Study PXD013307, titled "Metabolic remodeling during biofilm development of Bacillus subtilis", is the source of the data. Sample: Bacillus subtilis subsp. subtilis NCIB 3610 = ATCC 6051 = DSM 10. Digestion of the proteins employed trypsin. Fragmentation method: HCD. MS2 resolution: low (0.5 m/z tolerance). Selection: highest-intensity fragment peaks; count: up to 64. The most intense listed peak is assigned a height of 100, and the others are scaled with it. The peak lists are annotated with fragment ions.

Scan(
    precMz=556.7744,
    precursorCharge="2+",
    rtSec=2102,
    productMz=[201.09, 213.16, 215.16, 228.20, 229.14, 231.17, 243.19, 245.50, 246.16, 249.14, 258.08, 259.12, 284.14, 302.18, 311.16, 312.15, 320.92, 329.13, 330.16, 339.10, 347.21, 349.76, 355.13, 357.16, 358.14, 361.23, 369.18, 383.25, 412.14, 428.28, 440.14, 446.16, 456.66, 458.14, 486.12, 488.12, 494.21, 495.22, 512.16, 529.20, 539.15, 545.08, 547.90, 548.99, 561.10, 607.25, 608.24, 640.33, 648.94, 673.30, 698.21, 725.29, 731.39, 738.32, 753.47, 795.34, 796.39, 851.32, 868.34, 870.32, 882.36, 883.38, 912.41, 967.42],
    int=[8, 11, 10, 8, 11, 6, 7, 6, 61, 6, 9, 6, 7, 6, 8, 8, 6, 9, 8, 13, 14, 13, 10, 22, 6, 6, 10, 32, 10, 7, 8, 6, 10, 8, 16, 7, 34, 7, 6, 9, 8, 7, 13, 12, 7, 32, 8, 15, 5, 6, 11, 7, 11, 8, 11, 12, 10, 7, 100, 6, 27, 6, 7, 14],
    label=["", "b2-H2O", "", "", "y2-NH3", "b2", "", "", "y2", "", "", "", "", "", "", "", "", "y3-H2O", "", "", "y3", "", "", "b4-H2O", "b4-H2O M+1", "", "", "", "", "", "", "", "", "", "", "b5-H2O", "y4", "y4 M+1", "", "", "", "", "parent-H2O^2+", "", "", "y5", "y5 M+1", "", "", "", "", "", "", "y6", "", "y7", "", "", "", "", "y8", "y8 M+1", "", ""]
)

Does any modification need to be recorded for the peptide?
No.

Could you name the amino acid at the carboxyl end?
Arginine, written R.

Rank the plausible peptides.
{"ETSGMLFTAR": "99%"}

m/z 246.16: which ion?
m/z 246.16 = y2; the last 2 residues (AR), charge 1+.